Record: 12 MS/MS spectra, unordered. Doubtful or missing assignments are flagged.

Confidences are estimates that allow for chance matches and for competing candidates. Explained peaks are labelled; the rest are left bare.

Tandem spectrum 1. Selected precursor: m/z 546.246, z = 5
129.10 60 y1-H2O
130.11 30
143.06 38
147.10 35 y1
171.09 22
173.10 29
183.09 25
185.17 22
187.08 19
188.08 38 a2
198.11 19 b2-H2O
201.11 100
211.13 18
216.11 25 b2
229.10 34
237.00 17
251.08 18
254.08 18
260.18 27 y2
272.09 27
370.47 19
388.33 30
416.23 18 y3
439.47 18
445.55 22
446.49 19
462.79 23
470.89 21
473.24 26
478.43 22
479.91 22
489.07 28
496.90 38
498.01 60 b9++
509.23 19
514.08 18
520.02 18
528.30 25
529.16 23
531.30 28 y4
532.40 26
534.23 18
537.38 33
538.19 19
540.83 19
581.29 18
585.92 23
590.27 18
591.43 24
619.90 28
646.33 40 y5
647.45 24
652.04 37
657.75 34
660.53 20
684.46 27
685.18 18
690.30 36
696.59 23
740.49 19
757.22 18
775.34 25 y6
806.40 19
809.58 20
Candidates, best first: {"NTVDLVNTHHLHS(ph)SSDDEDDRLK": "30%", "NTVDLVNTHHLHSSS(ph)DDEDDRLK": "30%", "NTVDLVNTHHLHSS(ph)SDDEDDRLK": "25%", "NTVDLVNT(ph)HHLHSSSDDEDDRLK": "15%"}
The fragments leave the site open.
Protein: Serine/threonine-protein phosphatase 6 regulatory subunit 1 (Ppp6r1, Q7TSI3)
Protein positions: 517-539
Protein's organism: Mus musculus
Neutral mass: 2726.194 Da

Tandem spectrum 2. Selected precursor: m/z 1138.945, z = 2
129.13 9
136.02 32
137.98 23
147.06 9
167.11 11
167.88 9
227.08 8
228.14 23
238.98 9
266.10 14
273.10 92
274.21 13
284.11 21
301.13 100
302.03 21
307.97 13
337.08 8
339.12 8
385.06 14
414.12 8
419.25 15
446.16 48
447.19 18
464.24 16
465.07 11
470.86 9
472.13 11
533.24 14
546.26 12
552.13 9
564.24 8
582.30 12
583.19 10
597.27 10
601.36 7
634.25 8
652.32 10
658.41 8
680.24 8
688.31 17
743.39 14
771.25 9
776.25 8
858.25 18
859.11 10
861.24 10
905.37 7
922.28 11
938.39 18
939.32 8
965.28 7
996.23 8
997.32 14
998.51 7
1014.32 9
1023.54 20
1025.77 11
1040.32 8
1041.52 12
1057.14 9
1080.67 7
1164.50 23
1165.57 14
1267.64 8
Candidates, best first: no peptide assigned
Neutral mass: 2275.875 Da

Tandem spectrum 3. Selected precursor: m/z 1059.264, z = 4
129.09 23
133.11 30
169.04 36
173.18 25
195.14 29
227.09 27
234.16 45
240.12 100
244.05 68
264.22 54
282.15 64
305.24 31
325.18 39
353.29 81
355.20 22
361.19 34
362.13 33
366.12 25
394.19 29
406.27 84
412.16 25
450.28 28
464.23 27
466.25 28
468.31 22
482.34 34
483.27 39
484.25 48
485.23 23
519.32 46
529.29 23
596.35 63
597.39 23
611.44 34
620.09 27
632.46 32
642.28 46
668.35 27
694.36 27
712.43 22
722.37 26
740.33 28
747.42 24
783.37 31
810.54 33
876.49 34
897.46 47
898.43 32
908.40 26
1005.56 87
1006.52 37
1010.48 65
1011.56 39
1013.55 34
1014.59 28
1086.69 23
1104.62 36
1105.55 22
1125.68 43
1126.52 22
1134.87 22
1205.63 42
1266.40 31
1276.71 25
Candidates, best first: no reliable match
Neutral mass: 4233.027 Da

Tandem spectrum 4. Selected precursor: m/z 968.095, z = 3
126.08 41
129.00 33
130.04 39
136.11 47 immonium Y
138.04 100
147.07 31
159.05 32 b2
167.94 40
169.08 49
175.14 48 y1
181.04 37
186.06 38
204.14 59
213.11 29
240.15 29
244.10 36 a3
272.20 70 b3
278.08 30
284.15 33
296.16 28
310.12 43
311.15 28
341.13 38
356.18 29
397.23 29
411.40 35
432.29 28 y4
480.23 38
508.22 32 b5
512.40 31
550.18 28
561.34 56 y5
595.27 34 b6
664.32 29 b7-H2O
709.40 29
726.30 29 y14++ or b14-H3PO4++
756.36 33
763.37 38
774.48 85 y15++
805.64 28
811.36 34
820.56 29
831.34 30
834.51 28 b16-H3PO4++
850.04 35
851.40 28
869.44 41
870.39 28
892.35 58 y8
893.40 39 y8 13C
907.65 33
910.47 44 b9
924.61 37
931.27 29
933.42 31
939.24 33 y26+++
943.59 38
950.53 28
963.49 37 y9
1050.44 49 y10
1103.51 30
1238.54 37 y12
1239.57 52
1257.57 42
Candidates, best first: {"SALVHSSVETYT(ph)PPDTSSASEDEGSLR": "40%", "SALVHSSVET(ph)YTPPDTSSASEDEGSLR": "40%", "SALVHSS(ph)VETYTPPDTSSASEDEGSLR": "10%"}
The fragments leave the site open.
Protein: Disco-interacting protein 2 homolog A (Dip2a, Q8BWT5)
Protein positions: 81-107
Protein's organism: Mus musculus
Neutral mass: 2901.263 Da

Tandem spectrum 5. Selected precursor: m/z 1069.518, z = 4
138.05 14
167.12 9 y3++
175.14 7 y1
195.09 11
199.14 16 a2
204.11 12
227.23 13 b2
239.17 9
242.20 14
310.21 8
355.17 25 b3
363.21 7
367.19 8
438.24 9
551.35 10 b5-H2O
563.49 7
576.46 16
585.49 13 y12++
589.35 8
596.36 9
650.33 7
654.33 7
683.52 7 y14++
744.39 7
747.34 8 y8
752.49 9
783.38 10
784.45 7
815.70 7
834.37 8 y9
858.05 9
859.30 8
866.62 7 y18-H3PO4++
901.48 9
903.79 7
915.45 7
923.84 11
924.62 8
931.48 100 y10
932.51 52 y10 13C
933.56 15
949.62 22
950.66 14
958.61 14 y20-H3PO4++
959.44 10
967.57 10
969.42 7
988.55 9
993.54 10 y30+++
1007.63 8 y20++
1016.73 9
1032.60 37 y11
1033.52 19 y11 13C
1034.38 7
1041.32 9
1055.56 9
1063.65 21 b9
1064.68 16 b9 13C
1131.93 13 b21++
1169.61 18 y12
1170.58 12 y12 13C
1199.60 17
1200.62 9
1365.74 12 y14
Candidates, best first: {"LLQLTLEHDPHDSLGHGPVSDPSPLSS(ph)PVHTPSGQAASSAR": "70%", "LLQLTLEHDPHDSLGHGPVSDPSPLS(ph)SPVHTPSGQAASSAR": "15%", "LLQLTLEHDPHDSLGHGPVSDPS(ph)PLSSPVHTPSGQAASSAR": "10%"}
The fragments leave the site open.
Protein: LIM domain kinase 1 (Limk1, P53668)
Protein positions: 249-289
Protein's organism: Mus musculus
Neutral mass: 4274.043 Da

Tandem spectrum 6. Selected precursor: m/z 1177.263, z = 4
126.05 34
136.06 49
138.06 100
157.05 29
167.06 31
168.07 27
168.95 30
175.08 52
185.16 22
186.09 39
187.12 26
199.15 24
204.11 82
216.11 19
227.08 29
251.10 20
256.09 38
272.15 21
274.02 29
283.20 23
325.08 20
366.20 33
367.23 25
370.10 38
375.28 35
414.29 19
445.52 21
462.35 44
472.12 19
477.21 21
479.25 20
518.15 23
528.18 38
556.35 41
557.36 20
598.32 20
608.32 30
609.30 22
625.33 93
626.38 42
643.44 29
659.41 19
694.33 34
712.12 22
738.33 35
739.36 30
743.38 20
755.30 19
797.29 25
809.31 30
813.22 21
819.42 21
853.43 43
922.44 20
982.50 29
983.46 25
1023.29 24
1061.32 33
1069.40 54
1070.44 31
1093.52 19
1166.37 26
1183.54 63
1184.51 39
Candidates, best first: none found
Neutral mass: 4705.023 Da

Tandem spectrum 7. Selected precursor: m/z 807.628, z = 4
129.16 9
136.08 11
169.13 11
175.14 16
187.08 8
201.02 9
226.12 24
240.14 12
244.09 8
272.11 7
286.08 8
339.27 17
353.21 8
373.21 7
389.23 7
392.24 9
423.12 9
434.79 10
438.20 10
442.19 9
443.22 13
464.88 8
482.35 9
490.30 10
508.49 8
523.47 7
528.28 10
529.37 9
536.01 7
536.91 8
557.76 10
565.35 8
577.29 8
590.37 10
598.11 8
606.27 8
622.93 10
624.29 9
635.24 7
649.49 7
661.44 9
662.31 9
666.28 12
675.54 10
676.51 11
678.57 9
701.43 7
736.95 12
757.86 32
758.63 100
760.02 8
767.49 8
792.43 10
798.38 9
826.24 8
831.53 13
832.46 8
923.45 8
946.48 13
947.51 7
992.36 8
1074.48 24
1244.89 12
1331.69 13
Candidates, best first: no reliable match
Neutral mass: 3226.483 Da

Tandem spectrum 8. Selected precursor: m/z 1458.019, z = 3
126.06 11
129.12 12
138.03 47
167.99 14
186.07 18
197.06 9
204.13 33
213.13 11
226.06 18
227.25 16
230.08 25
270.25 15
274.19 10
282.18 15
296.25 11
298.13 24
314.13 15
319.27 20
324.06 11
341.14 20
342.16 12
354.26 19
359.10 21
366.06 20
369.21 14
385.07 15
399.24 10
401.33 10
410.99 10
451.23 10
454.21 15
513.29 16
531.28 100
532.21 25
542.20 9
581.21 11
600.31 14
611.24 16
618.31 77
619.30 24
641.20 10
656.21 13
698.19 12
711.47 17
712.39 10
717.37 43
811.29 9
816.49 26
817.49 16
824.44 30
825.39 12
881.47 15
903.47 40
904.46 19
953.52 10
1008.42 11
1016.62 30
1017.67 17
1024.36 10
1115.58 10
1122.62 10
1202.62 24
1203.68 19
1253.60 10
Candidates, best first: unknown
Neutral mass: 4371.035 Da

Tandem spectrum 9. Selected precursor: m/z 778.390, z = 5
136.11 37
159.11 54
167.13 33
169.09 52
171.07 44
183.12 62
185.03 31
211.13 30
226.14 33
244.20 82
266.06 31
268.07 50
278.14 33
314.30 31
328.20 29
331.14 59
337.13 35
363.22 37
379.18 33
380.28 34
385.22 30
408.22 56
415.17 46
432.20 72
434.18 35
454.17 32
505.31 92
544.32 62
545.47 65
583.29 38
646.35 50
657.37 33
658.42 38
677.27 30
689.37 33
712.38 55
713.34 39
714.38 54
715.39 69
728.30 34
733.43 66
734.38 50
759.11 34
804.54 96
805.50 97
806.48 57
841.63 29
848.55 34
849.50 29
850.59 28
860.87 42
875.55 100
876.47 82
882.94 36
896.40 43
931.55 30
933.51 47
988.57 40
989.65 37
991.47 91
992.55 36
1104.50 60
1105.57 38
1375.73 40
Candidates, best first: not identified
Neutral mass: 3886.914 Da

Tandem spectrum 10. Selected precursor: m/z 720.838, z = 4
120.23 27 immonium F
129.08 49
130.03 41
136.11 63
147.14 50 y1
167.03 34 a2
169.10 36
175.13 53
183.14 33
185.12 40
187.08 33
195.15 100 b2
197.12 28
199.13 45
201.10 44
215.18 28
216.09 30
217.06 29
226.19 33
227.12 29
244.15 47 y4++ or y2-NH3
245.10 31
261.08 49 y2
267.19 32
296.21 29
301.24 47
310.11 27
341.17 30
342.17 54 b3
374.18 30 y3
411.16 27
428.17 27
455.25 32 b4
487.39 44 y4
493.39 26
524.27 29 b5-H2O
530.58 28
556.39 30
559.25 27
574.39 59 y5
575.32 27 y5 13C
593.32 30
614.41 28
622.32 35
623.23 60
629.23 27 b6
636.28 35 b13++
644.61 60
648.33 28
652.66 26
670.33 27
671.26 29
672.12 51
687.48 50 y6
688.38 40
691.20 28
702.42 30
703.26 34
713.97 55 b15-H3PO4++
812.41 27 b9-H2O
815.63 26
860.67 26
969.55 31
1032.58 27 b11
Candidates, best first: {"GHFLSSGSGMAHTSS(ph)PLTNEDLSLINK": "40%", "GHFLSSGSGMAHTS(ph)SPLTNEDLSLINK": "20%", "GHFLSSGSGMAHT(ph)SSPLTNEDLSLINK": "10%", "GHFLSSGS(ph)GMAHTSSPLTNEDLSLINK": "10%", "none of these": "20%"}
The fragments leave the site open.
Protein: Protein phosphatase Slingshot homolog 2 (Ssh2, Q5SW75)
Protein positions: 1165-1191
Protein's organism: Mus musculus
Neutral mass: 2879.323 Da

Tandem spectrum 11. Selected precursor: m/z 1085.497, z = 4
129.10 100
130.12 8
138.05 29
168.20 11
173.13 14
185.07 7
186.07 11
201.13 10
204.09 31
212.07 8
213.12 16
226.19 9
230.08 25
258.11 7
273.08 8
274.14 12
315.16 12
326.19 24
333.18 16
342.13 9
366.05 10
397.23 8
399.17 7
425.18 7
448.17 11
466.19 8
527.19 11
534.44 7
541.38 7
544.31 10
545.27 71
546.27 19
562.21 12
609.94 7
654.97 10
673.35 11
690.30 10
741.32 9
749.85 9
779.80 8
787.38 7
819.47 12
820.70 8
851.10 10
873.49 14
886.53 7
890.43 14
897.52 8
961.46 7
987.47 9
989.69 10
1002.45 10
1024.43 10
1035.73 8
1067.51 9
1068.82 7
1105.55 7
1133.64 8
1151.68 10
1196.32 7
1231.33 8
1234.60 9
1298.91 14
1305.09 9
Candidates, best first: not identified
Neutral mass: 4337.959 Da

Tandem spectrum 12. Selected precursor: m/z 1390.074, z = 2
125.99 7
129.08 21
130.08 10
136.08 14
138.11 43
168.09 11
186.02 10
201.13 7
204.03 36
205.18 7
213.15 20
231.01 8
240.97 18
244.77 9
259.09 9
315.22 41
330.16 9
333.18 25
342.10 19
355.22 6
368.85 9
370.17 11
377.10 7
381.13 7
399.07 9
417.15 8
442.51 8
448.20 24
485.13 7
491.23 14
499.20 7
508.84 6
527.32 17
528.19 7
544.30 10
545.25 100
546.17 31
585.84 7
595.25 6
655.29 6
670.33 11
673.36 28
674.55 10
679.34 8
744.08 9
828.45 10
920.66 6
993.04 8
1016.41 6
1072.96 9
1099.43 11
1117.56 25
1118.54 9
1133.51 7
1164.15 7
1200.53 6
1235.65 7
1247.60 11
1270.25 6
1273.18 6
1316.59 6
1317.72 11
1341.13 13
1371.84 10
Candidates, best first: unidentified
Neutral mass: 2778.133 Da

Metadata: Organism: Mus musculus. Which instrument? Orbitrap Fusion Lumos. Fragments were measured at unit resolution, so match them within 0.5 m/z.